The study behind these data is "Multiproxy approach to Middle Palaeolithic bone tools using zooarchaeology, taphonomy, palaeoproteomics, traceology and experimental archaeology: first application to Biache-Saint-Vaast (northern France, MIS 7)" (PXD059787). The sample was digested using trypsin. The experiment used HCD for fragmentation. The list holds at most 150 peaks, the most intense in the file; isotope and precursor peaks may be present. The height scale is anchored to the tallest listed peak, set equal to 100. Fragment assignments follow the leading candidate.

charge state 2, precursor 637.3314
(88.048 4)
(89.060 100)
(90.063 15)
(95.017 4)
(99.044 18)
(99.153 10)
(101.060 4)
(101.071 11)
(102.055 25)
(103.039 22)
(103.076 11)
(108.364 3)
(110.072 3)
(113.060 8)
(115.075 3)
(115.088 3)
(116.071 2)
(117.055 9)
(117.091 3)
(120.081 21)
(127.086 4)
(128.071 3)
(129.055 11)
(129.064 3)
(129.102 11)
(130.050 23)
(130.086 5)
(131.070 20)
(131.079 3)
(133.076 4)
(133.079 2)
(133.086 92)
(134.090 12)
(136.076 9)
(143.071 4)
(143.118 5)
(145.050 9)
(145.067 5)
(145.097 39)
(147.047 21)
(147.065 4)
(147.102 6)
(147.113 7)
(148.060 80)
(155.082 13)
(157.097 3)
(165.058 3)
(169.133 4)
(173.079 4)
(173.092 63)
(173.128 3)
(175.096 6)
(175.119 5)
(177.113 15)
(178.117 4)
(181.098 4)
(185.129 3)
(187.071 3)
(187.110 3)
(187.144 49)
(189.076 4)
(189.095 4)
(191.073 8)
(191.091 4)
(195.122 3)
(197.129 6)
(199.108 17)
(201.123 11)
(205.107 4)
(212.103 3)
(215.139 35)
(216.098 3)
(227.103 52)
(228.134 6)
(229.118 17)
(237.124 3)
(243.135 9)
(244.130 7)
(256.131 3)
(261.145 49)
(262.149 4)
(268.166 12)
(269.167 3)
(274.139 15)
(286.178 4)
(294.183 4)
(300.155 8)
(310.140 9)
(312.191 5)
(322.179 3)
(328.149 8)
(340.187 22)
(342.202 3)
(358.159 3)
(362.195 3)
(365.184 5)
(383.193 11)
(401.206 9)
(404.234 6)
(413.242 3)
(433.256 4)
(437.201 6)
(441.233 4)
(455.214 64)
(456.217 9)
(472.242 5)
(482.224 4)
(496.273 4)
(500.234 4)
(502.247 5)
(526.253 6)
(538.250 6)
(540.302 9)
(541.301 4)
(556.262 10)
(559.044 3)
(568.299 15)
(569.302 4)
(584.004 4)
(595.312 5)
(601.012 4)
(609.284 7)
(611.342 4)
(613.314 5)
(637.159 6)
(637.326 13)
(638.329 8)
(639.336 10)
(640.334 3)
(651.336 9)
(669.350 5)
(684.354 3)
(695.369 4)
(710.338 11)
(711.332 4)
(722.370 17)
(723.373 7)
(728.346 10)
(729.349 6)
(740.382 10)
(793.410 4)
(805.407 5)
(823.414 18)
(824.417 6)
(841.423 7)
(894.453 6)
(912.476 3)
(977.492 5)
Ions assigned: 148.060 y1 +E, 261.145 y2 +L, 362.195 y3 +T, 173.092 b2 +TA, 274.139 b3 +T, 500.234 b5 +PE, 613.314 b6 +I, 728.346 b7 +D, 841.423 b8 +L, 912.476 b9 +A, 130.050 y1-H2O, 243.135 y2-H2O, 155.082 b2-H2O, 256.131 b3-H2O, 482.224 b5-H2O, 595.312 b6-H2O, 710.338 b7-H2O, 823.414 b8-H2O, 894.453 b9-H2O, 145.097 a2, 472.242 a5, 637.326 parent^2, 268.166 internal-LAT-H2O, 286.178 internal-LAT, 300.155 internal-DLA, 310.140 internal-TPE-H2O, 328.149 internal-TPE, 340.187 internal-PEI, 342.202 internal-IDL, 358.159 internal-EID, 401.206 internal-DLAT, 413.242 internal-IDLA, 441.233 internal-TPEI, 455.214 internal-PEID, 568.299 internal-PEIDL, 639.336 internal-PEIDLA, 102.055 Imm-E, 262.149 y2 iso1, 269.167 internal-LAT-H2O iso1, 456.217 internal-PEID iso1, 569.302 internal-PEIDL iso1, 640.334 internal-PEIDLA iso1, 729.349 b7 iso1, 824.417 b8-H2O iso1
Possible identities: {"TATPEIDLATLE": "99%"}
Modifications: none
Monoisotopic mass: 1272.6449 Da
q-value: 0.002
Order not fixed by the main ion series: T1-A2, P4-E5